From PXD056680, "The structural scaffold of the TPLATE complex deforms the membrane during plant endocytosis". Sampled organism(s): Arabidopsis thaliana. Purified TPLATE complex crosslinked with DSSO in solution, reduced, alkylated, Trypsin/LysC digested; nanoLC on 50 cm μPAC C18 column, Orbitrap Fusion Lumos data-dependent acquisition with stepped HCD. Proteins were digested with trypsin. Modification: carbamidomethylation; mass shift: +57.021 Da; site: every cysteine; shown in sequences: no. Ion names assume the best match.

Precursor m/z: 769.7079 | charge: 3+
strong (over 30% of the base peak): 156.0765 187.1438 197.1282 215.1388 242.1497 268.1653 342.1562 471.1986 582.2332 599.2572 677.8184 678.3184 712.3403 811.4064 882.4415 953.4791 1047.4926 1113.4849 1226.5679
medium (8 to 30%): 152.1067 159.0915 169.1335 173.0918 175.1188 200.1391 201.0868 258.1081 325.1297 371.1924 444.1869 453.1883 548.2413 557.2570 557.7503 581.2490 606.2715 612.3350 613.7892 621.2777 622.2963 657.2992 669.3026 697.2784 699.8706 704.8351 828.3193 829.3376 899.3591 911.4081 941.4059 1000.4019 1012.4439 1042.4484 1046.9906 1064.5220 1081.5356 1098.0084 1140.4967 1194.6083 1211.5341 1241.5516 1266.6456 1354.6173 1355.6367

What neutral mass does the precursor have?
In daltons, 2306.102, from (m/z − 1.00728) × 3.

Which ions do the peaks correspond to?
156.08 y1
342.16 y2
471.20 y3
599.26 y4
712.34 y5
811.41 y6
882.44 y7
953.48 y8
1081.54 y9
1046.99 y18++
215.14 b2
911.41 b8
1042.45 b9
1113.48 b10
1226.57 b11
613.79 b11++
1354.62 b12
677.82 b12++
453.19 y3-H2O
581.25 y4-H2O
582.23 y4-NH3
1064.52 y9-NH3
197.13 b2-H2O
268.17 b3-H2O
548.24 b10-H2O++
669.30 b12-NH3++
187.14 a2
173.09 int TA
201.09 int AE
242.15 int LQ
258.11 int QE
371.19 int LQE
444.19 int QEW
159.09 imm(W)
678.32 b12++ isotope
1047.49 y18++ isotope

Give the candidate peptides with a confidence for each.
LTAEETEHMALQAAVLQEWH, very strong

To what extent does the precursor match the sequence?
The calculated m/z is 769.7073, so the error is +0.8 ppm.

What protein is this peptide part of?
Protein TPLATE (TPLATE, F4J8D3), residues 1145 to 1164; the same sequence is also encoded elsewhere (other genes: 1).

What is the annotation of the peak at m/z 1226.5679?
Peak m/z 1226.5679 -> b11: the first 11 residues (LTAEETEHMAL), charge 1+.